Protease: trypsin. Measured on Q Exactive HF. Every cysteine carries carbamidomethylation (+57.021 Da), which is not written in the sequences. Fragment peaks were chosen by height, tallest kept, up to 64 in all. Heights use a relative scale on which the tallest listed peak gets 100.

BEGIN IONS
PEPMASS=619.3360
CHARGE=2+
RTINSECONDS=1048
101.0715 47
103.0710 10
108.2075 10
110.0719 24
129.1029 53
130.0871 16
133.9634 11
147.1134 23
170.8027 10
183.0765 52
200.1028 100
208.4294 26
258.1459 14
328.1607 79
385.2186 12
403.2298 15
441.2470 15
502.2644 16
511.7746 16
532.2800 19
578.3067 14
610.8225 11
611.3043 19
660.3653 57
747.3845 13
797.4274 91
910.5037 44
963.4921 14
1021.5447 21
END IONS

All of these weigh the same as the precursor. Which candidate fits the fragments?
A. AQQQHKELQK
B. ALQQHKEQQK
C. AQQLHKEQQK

AQQLHKEQQK, candidate C. The b and y ions that match come to 5 for A, 8 for B and 11 for C.

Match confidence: 0.99
Matched peaks:
200.1028 → b2
797.4274 → y6
328.1607 → b3
660.3653 → y5
129.1029 → y1-18
183.0765 → b2-17
101.0715 → Q immonium
910.5037 → y7
110.0719 → H immonium
147.1134 → y1
1021.5447 → y8-17
532.2800 → y4
130.0871 → y1-17
403.2298 → y3
441.2470 → b4
578.3067 → b5
258.1459 → y2-17
963.4921 → b8
385.2186 → y3-18
610.8225 → precursor-17^2